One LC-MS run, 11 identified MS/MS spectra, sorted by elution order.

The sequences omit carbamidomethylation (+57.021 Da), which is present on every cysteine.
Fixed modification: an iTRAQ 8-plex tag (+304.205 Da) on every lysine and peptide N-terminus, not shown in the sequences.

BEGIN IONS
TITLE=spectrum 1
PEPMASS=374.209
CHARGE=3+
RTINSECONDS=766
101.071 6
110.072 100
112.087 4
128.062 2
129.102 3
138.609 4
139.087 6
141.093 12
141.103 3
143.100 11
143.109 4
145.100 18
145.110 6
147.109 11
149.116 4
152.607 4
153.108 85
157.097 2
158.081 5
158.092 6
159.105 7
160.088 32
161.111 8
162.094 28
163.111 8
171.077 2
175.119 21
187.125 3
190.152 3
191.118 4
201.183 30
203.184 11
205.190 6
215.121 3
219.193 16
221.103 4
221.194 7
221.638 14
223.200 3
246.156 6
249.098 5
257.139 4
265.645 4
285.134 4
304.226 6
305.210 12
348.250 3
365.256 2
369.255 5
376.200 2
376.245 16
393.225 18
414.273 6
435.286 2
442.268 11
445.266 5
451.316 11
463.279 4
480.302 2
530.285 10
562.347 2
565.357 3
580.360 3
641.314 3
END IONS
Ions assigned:
- y1 +R, 175.119
- y2 +A, 246.156
- y3 +F, 393.225
- y4 +H, 530.285
- y4++, 265.645
- b1 +A, 376.245
- b2 +S, 463.279
- y1-NH3, 158.092
- y3-NH3, 376.200
- y5-NH3, 641.314
- b2-H2O, 445.266
- a2, 435.286
- imm Q, 101.071
- imm H, 110.072
- imm R-NH3, 112.087
- tag ion, 305.210
Proposed peptide: ASQHFAR
Estimated probability: 0.99
Elemental formula: C42[13C]7H77N16[15N]O13

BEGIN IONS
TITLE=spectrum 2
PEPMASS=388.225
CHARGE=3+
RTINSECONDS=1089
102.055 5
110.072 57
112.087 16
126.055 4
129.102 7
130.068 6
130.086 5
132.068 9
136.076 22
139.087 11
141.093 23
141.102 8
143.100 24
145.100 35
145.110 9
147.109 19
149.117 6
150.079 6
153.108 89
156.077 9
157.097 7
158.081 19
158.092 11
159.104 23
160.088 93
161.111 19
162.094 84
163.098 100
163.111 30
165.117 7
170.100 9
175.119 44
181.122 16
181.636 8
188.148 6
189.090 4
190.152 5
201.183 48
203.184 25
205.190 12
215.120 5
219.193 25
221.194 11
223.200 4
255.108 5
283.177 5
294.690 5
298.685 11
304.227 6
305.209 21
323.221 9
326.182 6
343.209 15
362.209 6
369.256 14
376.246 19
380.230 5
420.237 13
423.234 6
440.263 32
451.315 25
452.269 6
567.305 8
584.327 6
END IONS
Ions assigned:
- y1 +R, 175.119
- y3 +PA, 343.209
- y4 +P, 440.263
- y5++ +R, 298.685
- b2 +FD, 567.305
- b3++ +R, 362.209
- y1-NH3, 158.092
- y3-NH3, 326.182
- y4-NH3, 423.234
- imm R-NH3, 112.087
Proposed peptide: FDRPPAR
Estimated probability: 0.90
Elemental formula: C45[13C]7H83N16[15N]O13

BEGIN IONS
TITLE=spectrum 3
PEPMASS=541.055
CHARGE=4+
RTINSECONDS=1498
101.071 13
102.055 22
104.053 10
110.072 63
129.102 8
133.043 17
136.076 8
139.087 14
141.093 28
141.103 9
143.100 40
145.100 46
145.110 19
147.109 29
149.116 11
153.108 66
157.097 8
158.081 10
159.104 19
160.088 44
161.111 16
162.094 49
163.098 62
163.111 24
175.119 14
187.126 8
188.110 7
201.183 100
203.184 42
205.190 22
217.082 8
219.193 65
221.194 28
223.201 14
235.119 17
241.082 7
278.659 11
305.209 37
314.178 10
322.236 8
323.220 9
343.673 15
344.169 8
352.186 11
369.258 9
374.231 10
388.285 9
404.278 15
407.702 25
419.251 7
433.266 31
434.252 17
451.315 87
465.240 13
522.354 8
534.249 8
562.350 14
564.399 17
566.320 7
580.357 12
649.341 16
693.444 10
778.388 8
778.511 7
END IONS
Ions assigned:
- y1 +K, 451.315
- y2 +L, 564.399
- y3 +E, 693.444
- b1 +Q, 433.266
- b3 +TD, 649.341
- b4 +E, 778.388
- imm Q, 101.071
- imm E, 102.055
- tag ion, 305.209
Proposed peptide: QTDEEKEELK
Estimated probability: 0.90
Elemental formula: C72[13C]21H157N22[15N]3O32

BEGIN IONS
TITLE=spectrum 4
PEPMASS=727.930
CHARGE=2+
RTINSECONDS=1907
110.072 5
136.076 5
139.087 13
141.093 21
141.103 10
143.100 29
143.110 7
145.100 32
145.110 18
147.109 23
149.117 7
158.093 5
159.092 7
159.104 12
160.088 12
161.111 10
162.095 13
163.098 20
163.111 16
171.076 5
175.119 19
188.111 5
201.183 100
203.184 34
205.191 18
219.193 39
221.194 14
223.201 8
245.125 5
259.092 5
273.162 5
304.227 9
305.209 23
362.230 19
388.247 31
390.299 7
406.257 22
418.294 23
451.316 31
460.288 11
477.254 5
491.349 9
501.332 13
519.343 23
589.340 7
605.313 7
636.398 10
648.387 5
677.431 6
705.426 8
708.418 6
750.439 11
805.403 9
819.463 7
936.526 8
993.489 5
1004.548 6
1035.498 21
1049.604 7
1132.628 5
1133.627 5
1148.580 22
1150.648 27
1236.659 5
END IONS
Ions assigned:
- y1 +K, 451.316
- y3 +GQ, 636.398
- y4 +N, 750.439
- y5 +W, 936.526
- y6 +L, 1049.604
- b1 +T, 406.257
- b2 +L, 519.343
- b3 +W, 705.426
- b4 +N, 819.463
- b6 +GQ, 1004.548
- b2-H2O, 501.332
- a2, 491.349
- a3, 677.431
- imm W, 159.092
Proposed peptide: TLWNGQK
Estimated probability: 0.98
Elemental formula: C52[13C]14H107N17[15N]2O17

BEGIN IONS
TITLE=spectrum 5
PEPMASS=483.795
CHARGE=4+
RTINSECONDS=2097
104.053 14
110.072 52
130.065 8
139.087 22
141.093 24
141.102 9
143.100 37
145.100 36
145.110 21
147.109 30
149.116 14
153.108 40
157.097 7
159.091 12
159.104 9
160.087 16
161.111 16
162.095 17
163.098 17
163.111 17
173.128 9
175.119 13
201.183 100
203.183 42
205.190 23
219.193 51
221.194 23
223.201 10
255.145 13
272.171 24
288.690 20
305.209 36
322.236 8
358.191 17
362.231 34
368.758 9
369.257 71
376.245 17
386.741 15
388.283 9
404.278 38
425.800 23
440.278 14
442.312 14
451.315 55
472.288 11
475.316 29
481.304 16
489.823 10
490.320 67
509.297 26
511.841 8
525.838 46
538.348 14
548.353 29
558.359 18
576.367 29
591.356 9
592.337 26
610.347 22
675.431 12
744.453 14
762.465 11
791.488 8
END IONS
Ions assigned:
- y1 +K, 451.315
- y2++ +K, 442.312
- y4++ +PD, 548.353
- b1 +G, 362.231
- b2 +F, 509.297
- b3 +T, 610.347
- b3-H2O, 592.337
- a2, 481.304
- tag ion, 305.209
Proposed peptide: GFTLNPDKK
Estimated probability: 0.90
Elemental formula: C67[13C]21H146N21[15N]3O23

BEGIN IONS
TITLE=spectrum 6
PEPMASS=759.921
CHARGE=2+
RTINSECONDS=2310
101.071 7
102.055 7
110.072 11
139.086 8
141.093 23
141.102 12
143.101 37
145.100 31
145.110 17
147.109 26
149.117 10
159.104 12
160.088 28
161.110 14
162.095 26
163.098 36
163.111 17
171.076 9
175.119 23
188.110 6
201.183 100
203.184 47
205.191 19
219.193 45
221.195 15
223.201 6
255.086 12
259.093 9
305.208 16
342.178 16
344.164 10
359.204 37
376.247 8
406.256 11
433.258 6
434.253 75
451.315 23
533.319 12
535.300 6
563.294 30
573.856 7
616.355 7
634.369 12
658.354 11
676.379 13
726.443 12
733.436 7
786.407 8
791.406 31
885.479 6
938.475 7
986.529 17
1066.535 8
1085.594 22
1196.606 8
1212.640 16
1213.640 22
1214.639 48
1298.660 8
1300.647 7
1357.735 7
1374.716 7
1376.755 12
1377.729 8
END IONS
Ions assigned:
- y1 +R, 175.119
- y3 +PS, 359.204
- y6 +GLE, 658.354
- y7 +Q, 786.407
- y8 +V, 885.479
- y9 +T, 986.529
- y10 +V, 1085.594
- b1 +E, 434.253
- b2 +V, 533.319
- b3 +T, 634.369
- b4 +V, 733.436
- y3-NH3, 342.178
- b3-H2O, 616.355
- a1, 406.256
- imm Q, 101.071
- imm E, 102.055
Proposed peptide: EVTVQGLEPSR
Estimated probability: 0.99
Elemental formula: C58[13C]7H111N18[15N]O22

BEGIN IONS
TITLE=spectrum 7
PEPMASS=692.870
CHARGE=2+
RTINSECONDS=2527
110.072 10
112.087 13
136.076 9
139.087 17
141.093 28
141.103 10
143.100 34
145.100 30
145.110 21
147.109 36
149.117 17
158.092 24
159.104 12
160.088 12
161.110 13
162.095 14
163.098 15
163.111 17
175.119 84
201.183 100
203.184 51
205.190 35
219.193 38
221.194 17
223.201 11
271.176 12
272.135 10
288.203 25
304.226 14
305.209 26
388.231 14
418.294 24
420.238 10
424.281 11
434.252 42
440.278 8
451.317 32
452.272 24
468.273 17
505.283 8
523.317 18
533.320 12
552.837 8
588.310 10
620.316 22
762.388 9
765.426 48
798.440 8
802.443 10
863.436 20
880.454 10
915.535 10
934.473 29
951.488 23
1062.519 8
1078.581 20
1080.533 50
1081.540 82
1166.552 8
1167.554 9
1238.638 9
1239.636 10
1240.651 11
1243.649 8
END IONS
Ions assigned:
- y1 +R, 175.119
- y2 +L, 288.203
- y7, 765.426
- y8 +D, 880.454
- y9 +A, 951.488
- b1 +E, 434.252
- b2 +A, 505.283
- b3 +D, 620.316
- b5 +AA, 762.388
- b6 +T, 863.436
- y1-NH3, 158.092
- y2-NH3, 271.176
- y9-NH3, 934.473
- imm R-NH3, 112.087
- tag ion, 305.209
Proposed peptide: EADAATSFLR
Estimated probability: 0.99
Elemental formula: C53[13C]7H97N16[15N]O20

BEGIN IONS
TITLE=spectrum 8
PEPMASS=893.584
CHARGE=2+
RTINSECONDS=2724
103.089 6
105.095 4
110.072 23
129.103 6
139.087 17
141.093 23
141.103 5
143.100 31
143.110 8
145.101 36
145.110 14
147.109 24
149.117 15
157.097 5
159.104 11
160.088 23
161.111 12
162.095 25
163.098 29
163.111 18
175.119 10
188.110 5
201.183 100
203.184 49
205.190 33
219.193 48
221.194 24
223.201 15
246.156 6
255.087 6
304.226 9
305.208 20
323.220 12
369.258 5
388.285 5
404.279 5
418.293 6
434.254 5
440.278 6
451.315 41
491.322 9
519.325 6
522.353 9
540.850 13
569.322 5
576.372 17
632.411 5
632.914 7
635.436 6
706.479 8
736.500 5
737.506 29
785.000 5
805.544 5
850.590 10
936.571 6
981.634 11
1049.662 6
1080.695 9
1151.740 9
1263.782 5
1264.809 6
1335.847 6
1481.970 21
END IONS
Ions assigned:
- y1 +K, 451.315
- y2 +A, 522.353
- y3 +L, 635.436
- y4 +A, 706.479
- y5 +V, 805.544
- y6 +M, 936.571
- y7 +L, 1049.662
- b1 +K, 737.506
- b2 +L, 850.590
- b3 +M, 981.634
- b4 +V, 1080.695
- b4++, 540.850
- b5 +A, 1151.740
- b5++, 576.372
- b6 +L, 1264.809
- b6++, 632.914
- b7 +A, 1335.847
- tag ion, 305.208
Proposed peptide: KLMVALAK
Estimated probability: 0.99
Elemental formula: C61[13C]21H148N19[15N]3O18S

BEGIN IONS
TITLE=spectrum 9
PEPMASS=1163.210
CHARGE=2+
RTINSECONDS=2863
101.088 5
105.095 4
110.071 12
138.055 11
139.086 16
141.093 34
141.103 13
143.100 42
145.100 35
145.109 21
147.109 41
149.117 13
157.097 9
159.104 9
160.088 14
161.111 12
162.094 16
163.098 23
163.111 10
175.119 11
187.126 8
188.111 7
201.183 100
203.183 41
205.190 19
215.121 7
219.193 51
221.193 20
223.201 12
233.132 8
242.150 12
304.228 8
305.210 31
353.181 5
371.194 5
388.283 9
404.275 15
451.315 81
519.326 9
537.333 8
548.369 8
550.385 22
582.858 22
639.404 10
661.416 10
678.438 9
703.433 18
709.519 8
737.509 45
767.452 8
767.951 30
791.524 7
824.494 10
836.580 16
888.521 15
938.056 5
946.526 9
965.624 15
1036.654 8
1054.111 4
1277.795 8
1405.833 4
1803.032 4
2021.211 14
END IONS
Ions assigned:
- y1 +K, 451.315
- y2 +V, 550.385
- y3 +Q, 678.438
- y4 +L, 791.524
- b1 +K, 737.509
- b2 +V, 836.580
- b3 +E, 965.624
- b4 +A, 1036.654
- b6 +QL, 1277.795
- b6++, 639.404
- b7++ +Q, 703.433
- b8++ +E, 767.951
- b9++ +L, 824.494
- b10++ +Q, 888.521
- b11++ +V, 938.056
- y3-NH3, 661.416
- a1, 709.519
- tag ion, 305.210
Proposed peptide: KVEAQLQELQVK
Estimated probability: 0.99
Elemental formula: C83[13C]21H181N26[15N]3O29

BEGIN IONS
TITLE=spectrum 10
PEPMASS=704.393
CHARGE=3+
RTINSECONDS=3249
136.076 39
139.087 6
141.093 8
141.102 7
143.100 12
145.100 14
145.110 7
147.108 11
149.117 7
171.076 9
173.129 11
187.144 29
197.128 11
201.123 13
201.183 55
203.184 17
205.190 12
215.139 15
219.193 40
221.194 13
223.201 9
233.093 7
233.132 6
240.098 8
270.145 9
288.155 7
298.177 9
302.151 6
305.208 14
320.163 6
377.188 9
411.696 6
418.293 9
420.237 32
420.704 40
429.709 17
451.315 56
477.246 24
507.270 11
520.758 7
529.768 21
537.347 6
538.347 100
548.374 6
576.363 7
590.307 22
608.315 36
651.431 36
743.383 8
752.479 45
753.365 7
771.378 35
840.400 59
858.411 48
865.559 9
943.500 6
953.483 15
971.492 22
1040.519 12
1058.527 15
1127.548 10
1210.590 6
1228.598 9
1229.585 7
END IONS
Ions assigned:
- y1 +K, 451.315
- y2 +S, 538.347
- y3 +L, 651.431
- y4 +T, 752.479
- y5 +L, 865.559
- b1 +D, 420.237
- b2 +S, 507.270
- b3 +T, 608.315
- b4 +Y, 771.378
- b5 +S, 858.411
- b6 +L, 971.492
- b7 +S, 1058.527
- b3-H2O, 590.307
- b4-H2O, 753.365
- b5-H2O, 840.400
- b6-H2O, 953.483
- b7-H2O, 1040.519
- b8-H2O, 1127.548
- b9-H2O, 1228.598
- a4, 743.383
- a6, 943.500
- internal-SL-CO, 173.129
- internal-TL-CO, 187.144
- internal-TL-H2O, 197.128
- internal-SL, 201.123
- internal-TL, 215.139
- internal-SLS-H2O, 270.145
- internal-SLS, 288.155
- imm Y, 136.076
- tag ion, 305.208
Proposed peptide: DSTYSLSSTLTLSK
Estimated probability: 0.99
Elemental formula: C78[13C]14H155N21[15N]2O32

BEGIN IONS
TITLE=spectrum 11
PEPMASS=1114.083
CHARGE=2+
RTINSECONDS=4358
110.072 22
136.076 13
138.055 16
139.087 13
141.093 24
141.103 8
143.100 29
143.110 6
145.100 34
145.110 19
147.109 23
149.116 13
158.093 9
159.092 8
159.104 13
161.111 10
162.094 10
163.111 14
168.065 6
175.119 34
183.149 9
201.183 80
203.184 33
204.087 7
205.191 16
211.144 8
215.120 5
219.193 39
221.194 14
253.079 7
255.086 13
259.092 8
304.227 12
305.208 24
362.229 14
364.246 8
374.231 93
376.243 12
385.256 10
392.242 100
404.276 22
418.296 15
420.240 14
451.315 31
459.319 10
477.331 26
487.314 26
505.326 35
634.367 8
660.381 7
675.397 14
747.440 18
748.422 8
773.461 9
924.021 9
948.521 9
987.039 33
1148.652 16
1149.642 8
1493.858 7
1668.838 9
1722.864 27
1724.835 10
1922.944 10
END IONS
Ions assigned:
- y1 +R, 175.119
- y3 +PL, 385.256
- y5 +QF, 660.381
- y6 +I, 773.461
- y9 +FEV, 1148.652
- y14, 1722.864
- b1 +S, 392.242
- b2 +I, 505.326
- y1-NH3, 158.093
- b2-H2O, 487.314
- b14-NH3, 1922.944
- a1, 364.246
- a2, 477.331
Proposed peptide: SIPTCTDFEVIQFPLR
Estimated probability: 0.90
Elemental formula: C94[13C]7H159N24[15N]O29S

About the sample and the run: Organism(s): Homo sapiens. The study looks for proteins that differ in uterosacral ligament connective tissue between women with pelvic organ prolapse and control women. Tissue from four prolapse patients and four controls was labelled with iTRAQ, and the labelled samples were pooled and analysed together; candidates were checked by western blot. Sample conditions: material: uterosacral ligament connective tissue. The proteins were cleaved with trypsin. These spectra were measured on Q Exactive.